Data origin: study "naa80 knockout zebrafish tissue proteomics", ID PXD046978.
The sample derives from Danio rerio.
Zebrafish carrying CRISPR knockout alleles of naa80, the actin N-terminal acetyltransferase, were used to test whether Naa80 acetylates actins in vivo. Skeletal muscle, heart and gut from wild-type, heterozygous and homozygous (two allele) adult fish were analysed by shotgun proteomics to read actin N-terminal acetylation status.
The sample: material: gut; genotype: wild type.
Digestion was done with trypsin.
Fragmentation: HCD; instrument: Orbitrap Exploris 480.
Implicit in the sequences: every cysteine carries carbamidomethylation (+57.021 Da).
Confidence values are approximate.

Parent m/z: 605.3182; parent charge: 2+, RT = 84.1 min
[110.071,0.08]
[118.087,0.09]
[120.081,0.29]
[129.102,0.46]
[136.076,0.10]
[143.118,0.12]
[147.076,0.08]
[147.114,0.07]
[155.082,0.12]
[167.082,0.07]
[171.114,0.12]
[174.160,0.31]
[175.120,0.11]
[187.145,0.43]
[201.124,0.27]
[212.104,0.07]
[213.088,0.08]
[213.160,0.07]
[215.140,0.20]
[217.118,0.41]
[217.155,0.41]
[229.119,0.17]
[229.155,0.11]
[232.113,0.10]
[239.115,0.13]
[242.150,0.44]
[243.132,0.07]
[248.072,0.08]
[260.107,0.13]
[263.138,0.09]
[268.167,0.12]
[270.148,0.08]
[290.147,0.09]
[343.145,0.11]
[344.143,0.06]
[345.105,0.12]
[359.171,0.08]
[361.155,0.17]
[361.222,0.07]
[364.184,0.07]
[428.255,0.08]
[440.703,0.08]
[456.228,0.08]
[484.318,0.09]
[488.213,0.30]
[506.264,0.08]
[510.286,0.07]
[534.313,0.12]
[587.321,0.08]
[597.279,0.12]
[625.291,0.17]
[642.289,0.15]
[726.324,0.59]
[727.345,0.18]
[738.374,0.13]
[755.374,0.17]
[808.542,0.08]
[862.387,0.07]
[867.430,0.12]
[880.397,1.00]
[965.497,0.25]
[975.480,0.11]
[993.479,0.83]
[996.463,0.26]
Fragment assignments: y1 +V (118.09), y2 +V (217.16), y5 +PGL (484.32), b2 +TH (239.12), b5 +PNF (597.28), b6 +E (726.32), b8 +PG (880.40), b8(2+) (440.70), b9 +L (993.48), b8-H2O (862.39), b9-H2O (975.48), int PGL (268.17), int PNF (359.17), int PNFE (488.21), int PNFEPG (642.29), H immonium (110.07), F immonium (120.08)
Proposed peptide: THPNFEPGLVV, 99%
PTMs: none
Calculated monoisotopic mass: 1208.6190 Da
Error: +2.4 ppm
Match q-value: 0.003
From protein: C-1-tetrahydrofolate synthase, cytoplasmic (mthfd1b, Q7ZVV5)
Position in protein: 29-39
Organism: Danio rerio
Precursor neutral mass: 1208.622 Da